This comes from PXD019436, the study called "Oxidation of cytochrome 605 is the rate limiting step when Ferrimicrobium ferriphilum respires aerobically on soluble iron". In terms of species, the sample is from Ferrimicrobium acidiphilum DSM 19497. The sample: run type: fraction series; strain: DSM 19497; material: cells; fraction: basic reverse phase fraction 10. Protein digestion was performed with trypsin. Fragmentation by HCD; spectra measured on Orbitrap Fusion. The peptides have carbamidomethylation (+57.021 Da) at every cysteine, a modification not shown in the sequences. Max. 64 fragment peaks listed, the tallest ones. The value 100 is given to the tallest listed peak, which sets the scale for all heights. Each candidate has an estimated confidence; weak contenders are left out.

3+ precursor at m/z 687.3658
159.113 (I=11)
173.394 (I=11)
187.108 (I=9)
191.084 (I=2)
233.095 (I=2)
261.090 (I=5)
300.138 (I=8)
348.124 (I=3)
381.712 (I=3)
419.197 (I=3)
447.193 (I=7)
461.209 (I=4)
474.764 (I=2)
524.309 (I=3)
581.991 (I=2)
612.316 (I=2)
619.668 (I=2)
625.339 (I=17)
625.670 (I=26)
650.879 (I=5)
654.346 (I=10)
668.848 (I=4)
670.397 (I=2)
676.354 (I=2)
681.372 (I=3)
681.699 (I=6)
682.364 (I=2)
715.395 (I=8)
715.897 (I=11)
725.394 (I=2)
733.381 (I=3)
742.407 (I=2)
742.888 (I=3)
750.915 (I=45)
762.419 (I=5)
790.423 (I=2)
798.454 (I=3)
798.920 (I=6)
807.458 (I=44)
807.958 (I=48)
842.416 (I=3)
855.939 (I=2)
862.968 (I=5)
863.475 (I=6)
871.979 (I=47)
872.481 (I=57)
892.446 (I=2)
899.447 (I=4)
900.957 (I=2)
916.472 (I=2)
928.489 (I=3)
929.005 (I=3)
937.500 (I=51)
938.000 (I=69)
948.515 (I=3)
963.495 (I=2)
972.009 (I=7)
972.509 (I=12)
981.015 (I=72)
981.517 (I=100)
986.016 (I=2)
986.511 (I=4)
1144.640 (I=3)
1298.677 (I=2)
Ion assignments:
- y(17)++ M+1, 981.517
- y(17)++, 981.015
- y(16)++ M+1, 938.000
- y(15)++ M+1, 872.481
- y(16)++, 937.500
- y(14)++ M+1, 807.958
- y(15)++, 871.979
- y(13)++, 750.915
- y(14)++, 807.458
- y(16)+++ M+1, 625.670
- y(16)+++, 625.339
- y(17)-NH3++, 972.509
- y(12)++ M+1, 715.897
- a(2), 159.113
- y(17)+++, 654.346
- b(2), 187.108
- y(12)++, 715.395
- b(3)-H2O, 300.138
- b(4), 447.193
- y(17)-H2O++, 972.009
- y(15)-H2O++ M+1, 863.475
- parent-NH3+++, 681.699
- int ME, 261.090
- y(15)-H2O++, 862.968
- y(6), 762.419
- y(11)++, 650.879
- int SMEI, 461.209
- int SME, 348.124
- y(8), 948.515
- a(4), 419.197
- parent-H2O+++, 681.372
- y(16)-H2O++, 928.489
- y(10), 1144.640
- y(6)++, 381.712
- y(4), 524.309
- y(14)-H2O++, 798.454
- b(16)-NH3++, 892.446
- y(13)-NH3++, 742.407
- int ME-CO, 233.095
- b(16)++, 900.957
- b(12), 1298.677
- y(8)++, 474.764
Putative IDs:
1) VSMEIAERPVSVHTYTIK, 99%
Calculated monoisotopic mass: 2059.0772 Da
Precursor error: -0.8 ppm
Share of listed intensity explained: 92%
Bonds covered: 12 of 17
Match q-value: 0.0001
Taxon: Ferrimicrobium acidiphilum
Precursor neutral mass: 2059.076 Da
Stretches of unproven order: P9-V10, S11-V12, H13-T14, Y15-T16, I17-K18